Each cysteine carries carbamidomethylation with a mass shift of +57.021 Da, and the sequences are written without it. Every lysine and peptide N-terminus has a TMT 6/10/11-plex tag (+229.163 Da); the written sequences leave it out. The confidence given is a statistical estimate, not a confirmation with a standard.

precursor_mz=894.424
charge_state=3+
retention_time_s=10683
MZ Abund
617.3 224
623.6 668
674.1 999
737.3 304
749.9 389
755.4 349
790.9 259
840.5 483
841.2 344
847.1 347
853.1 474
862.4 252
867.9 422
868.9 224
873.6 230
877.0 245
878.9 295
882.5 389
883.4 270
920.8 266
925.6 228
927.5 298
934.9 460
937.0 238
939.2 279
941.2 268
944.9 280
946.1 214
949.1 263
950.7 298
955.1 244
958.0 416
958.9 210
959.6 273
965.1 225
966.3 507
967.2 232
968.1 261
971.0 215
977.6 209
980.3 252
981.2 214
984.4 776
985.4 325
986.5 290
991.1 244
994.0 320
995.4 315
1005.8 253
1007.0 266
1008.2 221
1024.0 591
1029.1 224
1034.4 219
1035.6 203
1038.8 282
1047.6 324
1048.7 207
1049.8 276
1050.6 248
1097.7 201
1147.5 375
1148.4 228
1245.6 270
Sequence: LVSSPCCIVTSTYGW(kyn)TANM(ox)ER
Conf.: 35%
Neutral mass: 2680.250 Da
Interpreted peaks: 737.3 y6, 927.5 y7 +W(kyn), 984.4 y8 +G, 1147.5 y9 +Y, 873.6 b6, 1245.6 b9 +CIV, 674.1 b10++ +T, 840.5 b13-H2O++, 985.4 y8 M+1, 1148.4 y9 M+1

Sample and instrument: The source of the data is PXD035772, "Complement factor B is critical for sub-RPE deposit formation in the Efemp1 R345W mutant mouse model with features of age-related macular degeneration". Biological source: Mus musculus. enzyme=trypsin. Instrument and fragmentation method: Orbitrap Fusion Lumos, CID. Fragments were measured at unit resolution, so match them within 0.5 m/z.